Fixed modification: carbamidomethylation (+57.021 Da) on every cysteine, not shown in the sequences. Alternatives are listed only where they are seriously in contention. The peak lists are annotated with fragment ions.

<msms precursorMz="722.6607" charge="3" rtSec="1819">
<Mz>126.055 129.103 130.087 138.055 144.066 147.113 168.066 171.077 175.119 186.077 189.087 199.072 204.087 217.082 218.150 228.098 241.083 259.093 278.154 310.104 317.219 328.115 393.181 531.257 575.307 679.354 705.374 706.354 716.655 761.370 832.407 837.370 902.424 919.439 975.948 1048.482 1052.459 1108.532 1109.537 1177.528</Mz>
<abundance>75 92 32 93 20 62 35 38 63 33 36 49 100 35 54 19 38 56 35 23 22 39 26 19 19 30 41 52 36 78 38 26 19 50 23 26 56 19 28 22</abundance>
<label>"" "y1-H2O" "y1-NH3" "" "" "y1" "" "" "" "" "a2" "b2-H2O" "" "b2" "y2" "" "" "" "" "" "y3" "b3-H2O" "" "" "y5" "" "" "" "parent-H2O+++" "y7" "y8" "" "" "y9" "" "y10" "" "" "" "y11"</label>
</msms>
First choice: ESEEEEKKEESAGEEQ(+0.98)VAK
Reliability: 98%
Modifications: deamidation on Q16
Formula: C87H140N22O42
Precursor error: +4.9 ppm
Explained intensity: 42%
Bonds covered: 10 of 18
Order not fixed by the main ion series: E1-S2, E3-K8, G13-E14, E15-Q16

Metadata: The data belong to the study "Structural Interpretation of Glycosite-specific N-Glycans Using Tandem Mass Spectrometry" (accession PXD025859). The study develops StrucGP, an algorithm for interpreting site-specific N-glycan structures on intact glycopeptides from tandem mass spectra. Intact glycopeptides from mouse brain, Drosophila cells and a mixture of four standard glycoproteins were analysed, using different combinations of desalting and enrichment columns and exoglycosidase digestions (sialidase, fucosidase, hexosaminidase, galactosidase) to validate the structure assignments. Sample details: organism: Mus musculus; material: brain; treatment: sialidase. Digested with trypsin. Instrument = Orbitrap Fusion Lumos; fragmentation = HCD.